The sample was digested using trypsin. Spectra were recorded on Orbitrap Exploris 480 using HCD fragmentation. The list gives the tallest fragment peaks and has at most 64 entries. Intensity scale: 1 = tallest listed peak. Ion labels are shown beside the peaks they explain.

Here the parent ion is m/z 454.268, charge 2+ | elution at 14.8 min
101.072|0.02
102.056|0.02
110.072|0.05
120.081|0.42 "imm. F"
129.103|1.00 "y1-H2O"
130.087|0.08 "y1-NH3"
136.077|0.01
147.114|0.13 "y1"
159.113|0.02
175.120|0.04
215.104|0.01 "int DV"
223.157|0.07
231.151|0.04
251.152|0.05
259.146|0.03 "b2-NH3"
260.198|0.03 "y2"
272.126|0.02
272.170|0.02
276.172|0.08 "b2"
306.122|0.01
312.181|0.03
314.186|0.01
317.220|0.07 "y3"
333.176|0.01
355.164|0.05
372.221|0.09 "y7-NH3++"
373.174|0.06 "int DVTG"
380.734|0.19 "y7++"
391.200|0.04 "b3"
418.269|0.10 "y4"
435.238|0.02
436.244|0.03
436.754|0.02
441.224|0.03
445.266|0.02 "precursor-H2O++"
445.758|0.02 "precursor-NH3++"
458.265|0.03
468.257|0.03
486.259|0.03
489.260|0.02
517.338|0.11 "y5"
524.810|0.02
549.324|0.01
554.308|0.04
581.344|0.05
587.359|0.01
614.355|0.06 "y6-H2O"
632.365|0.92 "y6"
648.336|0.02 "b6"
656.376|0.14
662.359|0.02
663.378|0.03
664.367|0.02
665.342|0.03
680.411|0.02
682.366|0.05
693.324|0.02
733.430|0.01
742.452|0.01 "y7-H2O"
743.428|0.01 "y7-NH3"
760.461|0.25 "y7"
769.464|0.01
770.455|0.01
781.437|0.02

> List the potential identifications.
FKDVTGLK
Match confidence: 0.99
Likely also present: KANPGLVQLEHR, 3+, precursor 454.60. Ions: 175.120: y1, 312.181: y2, 314.186: b3, 441.224: y3, 468.257: b5, 554.308: y4, 581.344: b6, 680.411: b7, 682.366: y5, 781.437: y6